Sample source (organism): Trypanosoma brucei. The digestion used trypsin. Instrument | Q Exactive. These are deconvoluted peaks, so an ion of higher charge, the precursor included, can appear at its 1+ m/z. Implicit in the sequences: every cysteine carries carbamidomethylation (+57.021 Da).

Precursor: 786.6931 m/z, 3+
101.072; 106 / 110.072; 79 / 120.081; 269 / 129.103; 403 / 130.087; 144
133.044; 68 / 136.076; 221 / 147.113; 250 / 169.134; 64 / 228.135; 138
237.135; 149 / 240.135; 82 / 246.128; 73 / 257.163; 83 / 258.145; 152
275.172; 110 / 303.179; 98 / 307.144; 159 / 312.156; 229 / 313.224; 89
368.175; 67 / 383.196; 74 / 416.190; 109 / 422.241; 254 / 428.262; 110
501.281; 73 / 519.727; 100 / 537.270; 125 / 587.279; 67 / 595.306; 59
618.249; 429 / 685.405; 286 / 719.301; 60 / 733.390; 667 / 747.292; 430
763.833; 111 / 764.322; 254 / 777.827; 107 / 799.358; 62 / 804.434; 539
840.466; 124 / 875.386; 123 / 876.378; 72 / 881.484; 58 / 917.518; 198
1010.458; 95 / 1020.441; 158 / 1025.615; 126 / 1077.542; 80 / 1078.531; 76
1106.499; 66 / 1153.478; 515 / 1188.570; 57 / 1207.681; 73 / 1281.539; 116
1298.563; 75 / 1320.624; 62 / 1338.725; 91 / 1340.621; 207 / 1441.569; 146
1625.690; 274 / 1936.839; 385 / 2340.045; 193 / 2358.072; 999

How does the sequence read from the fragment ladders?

At charge 3+, a precursor m/z of 786.6931 gives a neutral mass of 2357.057 Da.

y series, C-terminal residue first, counted from water plus a proton (19.018):
y1 147.113: +128.095 = K
y2 275.172: +128.059 = Q
y3 422.241: +147.069 = F
y4 537.270: +115.029 = D
y6 733.390: +196.120 = a gap, perhaps P + V
y7 804.434: +71.044 = A
y8 917.518: +113.084 = L/I
y9 1077.542: +160.024 = C(+57.02)
y11 1320.624: +243.082 = a gap, perhaps D + Q, or E + N, or G + W
Gap between the last y ion and the whole peptide (MH+): 1037.44 = a stretch of undetermined residues

Starting from a proton (1.007), the b series reads from the N-terminus:
b? 416.190: +415.183 = a stretch of undetermined residues
b? 618.249: +202.059 = a gap, perhaps A + M, or D + S
b? 747.292: +129.043 = E
b? 875.386: +128.094 = K
b? 1153.478: +278.092 = a gap, perhaps D + Y, or F + M, or M + M(+15.99)
b? 1281.539: +128.061 = Q
b? 1441.569: +160.030 = C(+57.02)
b? 1625.690: +184.121 = a gap, perhaps A + L/I
b? 1936.839: +311.149 = a stretch of undetermined residues
Last b ion to whole peptide (MH+, less water): 403.22 = a stretch of undetermined residues

Between the cleavages of b 875.386 and y 1320.624, by the precursor mass: 163.06 = Y
Between the cleavages of b 1153.478 and y 1320.624, by the precursor mass: 115.03 = D

Together the steps give {415.183}{202.059}EKYDQCLA{196.120}DFQK, with each open stretch written as its mass. L = Leu or Ile.

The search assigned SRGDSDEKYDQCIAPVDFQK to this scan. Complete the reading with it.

415.183 Da is SRGD, whose residues add up to 415.182.
202.059 Da is SD, whose residues add up to 202.059.
196.120 Da is PV, whose residues add up to 196.121.
Calculated mass 2357.059 Da; observed 2357.057 Da.

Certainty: 0.99
Peak identities:
m/z 101.072: imm(Q)
m/z 120.081: imm(F)
m/z 129.103: y1-H2O
m/z 130.087: y1-NH3
m/z 133.044: imm(C(cam))
m/z 136.076: imm(Y)
m/z 147.113: y1
m/z 257.163: y2-H2O
m/z 258.145: y2-NH3
m/z 275.172: y2
m/z 312.156: internal PVD
m/z 383.196: internal APVD
m/z 416.190: b4
m/z 422.241: y3
m/z 519.727: b9++
m/z 537.270: y4
m/z 618.249: b6
m/z 719.301: a7
m/z 733.390: y6
m/z 747.292: b7
m/z 777.827: b13++
m/z 804.434: y7
m/z 875.386: b8
m/z 917.518: y8
m/z 1020.441: b9-H2O
m/z 1077.542: y9
m/z 1153.478: b10
m/z 1188.570: y10-NH3
m/z 1281.539: b11
m/z 1320.624: y11
m/z 1441.569: b12
m/z 1625.690: b14
m/z 1936.839: b17
m/z 2358.072: p